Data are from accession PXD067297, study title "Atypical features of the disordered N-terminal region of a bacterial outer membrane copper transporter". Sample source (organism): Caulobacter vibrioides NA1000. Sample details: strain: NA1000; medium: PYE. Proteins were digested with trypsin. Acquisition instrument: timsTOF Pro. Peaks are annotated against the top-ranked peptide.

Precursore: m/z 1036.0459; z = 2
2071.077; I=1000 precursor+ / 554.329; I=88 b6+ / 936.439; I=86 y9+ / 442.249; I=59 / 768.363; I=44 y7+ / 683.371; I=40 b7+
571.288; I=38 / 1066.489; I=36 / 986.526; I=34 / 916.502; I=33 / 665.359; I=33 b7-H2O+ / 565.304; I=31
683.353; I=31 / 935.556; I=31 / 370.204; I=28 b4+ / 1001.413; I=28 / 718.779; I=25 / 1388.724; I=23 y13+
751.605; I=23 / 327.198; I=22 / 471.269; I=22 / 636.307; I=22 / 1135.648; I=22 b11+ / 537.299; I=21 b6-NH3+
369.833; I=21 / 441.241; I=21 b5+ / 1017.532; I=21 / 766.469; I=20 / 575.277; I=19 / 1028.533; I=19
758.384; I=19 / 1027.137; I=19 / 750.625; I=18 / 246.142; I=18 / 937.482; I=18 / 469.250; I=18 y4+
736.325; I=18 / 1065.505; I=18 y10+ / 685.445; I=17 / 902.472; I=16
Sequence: AINAALEPLLEPAPSDGHQK
Probability correct: 90%
Alternative assignments: nothing close
Chemical formula: C91H147N25O30; Monoisotopic mass: 2070.0746 Da; Share of listed intensity explained: 68%; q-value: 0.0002; Organism: Caulobacter vibrioides; Residues the ladder does not order: A1-A4, P8-L10, P12-A13, P14-D16, G17-K20